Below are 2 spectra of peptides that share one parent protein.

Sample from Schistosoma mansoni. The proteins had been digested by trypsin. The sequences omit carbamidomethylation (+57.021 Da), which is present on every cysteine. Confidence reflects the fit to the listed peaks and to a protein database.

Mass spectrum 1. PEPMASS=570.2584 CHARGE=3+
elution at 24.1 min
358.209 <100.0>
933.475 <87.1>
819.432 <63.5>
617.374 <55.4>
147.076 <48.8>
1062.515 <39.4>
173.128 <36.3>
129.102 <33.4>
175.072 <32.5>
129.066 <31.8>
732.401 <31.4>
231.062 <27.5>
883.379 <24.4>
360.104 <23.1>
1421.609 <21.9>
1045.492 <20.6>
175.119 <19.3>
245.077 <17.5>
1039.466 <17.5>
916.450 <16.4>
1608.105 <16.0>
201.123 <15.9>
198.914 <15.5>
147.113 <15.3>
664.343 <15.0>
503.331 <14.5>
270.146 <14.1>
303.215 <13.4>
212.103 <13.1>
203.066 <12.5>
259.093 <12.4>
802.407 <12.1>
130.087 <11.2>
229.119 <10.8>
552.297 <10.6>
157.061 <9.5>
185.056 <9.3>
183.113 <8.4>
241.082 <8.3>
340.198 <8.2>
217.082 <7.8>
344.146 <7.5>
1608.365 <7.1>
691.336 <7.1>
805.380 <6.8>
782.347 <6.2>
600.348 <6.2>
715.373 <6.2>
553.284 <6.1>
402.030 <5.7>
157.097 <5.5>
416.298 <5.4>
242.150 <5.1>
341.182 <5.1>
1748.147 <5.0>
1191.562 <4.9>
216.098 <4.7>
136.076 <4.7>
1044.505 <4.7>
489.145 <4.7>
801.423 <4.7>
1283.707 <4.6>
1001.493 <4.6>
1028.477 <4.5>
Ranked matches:
1. SSLDDEENSDNSLRK, probability 99%
Marked peaks: 933.475 = y8+, 819.432 = y7+, 617.374 = y5+, 147.076 = a2+, 1062.515 = y9+, 173.128 = internal-SL-CO, 129.102 = y1-H2O+, 175.072 = b2+, 732.401 = y6+, 231.062 = internal-DD, 360.104 = internal-DDE, 1421.609 = y12+, 1045.492 = y9-NH3+, 245.077 = internal-DE, 916.450 = y8-NH3+, 201.123 = internal-SL, 147.113 = y1+, 503.331 = y4+, 270.146 = b3-H2O+, 303.215 = y2+, 203.066 = internal-SD, 259.093 = internal-EE, 802.407 = y7-NH3+, 130.087 = y1-NH3+, 229.119 = internal-LD, 157.061 = b2-H2O+, 185.056 = internal-SD-H2O, 183.113 = internal-SL-H2O, 241.082 = internal-EE-H2O, 217.082 = internal-DE-CO, 344.146 = internal-LDD, 600.348 = y5-NH3+, 715.373 = y6-NH3+, 416.298 = y3+, 1191.562 = y10+, 1044.505 = y9-H2O+, 489.145 = internal-DDEE, 801.423 = y7-H2O+

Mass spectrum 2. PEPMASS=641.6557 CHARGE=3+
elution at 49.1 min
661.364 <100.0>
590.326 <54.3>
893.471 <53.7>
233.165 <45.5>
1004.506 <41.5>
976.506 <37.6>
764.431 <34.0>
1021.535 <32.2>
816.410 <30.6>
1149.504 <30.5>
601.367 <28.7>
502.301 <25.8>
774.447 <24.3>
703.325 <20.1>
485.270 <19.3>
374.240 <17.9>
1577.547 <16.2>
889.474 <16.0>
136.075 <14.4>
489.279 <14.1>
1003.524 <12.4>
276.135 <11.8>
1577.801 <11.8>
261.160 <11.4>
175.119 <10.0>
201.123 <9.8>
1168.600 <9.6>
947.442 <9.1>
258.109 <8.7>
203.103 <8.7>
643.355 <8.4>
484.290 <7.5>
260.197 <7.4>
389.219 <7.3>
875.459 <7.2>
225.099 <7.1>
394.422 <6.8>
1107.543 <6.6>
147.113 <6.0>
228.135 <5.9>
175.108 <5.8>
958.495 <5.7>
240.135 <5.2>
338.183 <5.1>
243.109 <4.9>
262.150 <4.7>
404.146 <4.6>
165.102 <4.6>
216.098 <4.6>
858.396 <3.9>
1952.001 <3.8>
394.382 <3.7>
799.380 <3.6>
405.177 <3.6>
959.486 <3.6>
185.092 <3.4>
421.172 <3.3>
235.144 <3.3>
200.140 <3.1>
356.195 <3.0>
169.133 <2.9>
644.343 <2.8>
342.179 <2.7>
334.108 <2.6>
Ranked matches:
1. TTEKNELMSDIATNISR, probability 99%
Marked peaks: 661.364 = y6+, 590.326 = y5+, 976.506 = y9+, 816.410 = b7+, 1149.504 = b10+, 774.447 = y7+, 703.325 = b6+, 485.270 = internal-KNEL, 889.474 = y8+, 489.279 = y4+, 175.119 = y1+, 201.123 = internal-IS, 947.442 = b8+, 203.103 = b2+, 643.355 = y6-H2O+, 1107.543 = y10+, 228.135 = internal-NI, 175.108 = a2+, 958.495 = y9-H2O+, 262.150 = y2+, 216.098 = internal-TN, 799.380 = b7-NH3+, 959.486 = y9-NH3+, 185.092 = b2-H2O+, 200.140 = internal-NI-CO, 334.108 = internal-MSD

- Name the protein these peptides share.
  Putative programmed cell death 6-interacting protein (A0A3Q0KIV9).

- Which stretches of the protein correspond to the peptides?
  SSLDDEENSDNSLRK (444-458), TTEKNELMSDIATNISR (690-706).

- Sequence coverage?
  That is 32 of 854 residues, so 4%.